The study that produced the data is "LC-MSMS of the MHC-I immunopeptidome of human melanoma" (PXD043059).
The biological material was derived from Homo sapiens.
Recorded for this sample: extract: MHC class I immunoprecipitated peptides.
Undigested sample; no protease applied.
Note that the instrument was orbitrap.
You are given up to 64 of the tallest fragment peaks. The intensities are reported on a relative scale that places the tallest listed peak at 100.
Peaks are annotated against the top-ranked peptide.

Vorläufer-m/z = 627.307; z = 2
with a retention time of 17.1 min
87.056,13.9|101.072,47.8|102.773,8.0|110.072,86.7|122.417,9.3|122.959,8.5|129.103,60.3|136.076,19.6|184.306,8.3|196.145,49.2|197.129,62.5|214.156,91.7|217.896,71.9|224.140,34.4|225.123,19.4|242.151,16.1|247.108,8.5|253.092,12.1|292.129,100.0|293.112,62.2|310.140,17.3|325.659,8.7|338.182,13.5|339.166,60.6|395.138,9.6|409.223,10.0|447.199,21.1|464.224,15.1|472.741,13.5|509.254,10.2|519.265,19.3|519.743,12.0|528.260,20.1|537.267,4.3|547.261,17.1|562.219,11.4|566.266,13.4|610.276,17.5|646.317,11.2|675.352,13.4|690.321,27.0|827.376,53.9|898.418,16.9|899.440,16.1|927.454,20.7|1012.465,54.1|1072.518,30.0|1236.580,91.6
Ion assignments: y2-H2O+ at 292.13, a2+ at 214.16, imm. H at 110.07, y2-NH3+ at 293.11, b3-NH3+ at 339.17, y8+ at 1012.47, y6+ at 827.38, a1+ at 101.07, b2-H2O+ at 224.14, b9+ at 1072.52, y5+ at 690.32, y3+ at 447.20, b8-NH3+ at 927.45, b9-NH3++ at 528.26, imm. Y at 136.08, b2-NH3+ at 225.12, y2+ at 310.14, b5-NH3+ at 547.26, y7+ at 898.42, b2+ at 242.15, b8-NH3++ at 464.22, imm. N at 87.06, b3-H2O+ at 338.18, b8++ at 472.74, b6-NH3+ at 675.35, internal DH at 253.09, y4+ at 562.22, b4-H2O+ at 409.22
Candidate: QLNAHKDHQY
Assignment confidence: 99%
Mods: none | Calculated mass: 1252.5949 Da | Matched intensity: 65% | Protein: Transcription intermediary factor 1-beta (TRIM28, Q13263) | Protein positions: 233-242 | Species: Homo sapiens | Order not shown by the fragments: Q1-L2